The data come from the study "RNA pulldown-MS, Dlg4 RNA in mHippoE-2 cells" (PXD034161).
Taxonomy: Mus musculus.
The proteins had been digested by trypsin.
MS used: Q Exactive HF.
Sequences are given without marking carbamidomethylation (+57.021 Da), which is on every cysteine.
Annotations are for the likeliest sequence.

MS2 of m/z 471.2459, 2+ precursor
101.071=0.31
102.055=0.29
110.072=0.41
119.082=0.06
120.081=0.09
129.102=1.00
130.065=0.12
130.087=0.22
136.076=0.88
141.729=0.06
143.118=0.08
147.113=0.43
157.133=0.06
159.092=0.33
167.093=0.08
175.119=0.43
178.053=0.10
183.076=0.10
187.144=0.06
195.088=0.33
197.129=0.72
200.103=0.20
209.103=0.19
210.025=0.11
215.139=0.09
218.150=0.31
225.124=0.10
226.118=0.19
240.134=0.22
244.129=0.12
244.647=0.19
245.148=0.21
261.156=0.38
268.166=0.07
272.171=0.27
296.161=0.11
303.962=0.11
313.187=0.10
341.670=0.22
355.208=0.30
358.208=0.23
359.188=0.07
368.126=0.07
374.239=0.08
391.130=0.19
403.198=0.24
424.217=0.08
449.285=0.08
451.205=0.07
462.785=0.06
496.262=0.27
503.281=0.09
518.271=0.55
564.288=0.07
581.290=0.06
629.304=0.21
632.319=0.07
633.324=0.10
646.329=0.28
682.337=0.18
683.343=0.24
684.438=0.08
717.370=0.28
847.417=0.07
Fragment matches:
147.11	y1+ +K
218.15	y2+ +A
355.21	y3+ +H
518.27	y4+ +Y
646.33	y5+ +Q
717.37	y6+ +A
359.19	y6++
225.12	b2+ +(pyro)-QL
296.16	b3+ +A
424.22	b4+ +Q
129.10	y1-H2O+
130.09	y1-NH3+
629.30	y5-NH3+
197.13	a2+
268.17	a3+
313.19	LAQ internal
101.07	Q immonium
110.07	H immonium
136.08	Y immonium
First choice: (pyro)-QLAQYHAK - near certain, 99%
Chemical formula: C43H64N12O12; Intensity explained: 48%; Cleavages seen: 6 of 7; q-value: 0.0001; Organism: Mus musculus; Order not fixed by the main ion series: Q1-L2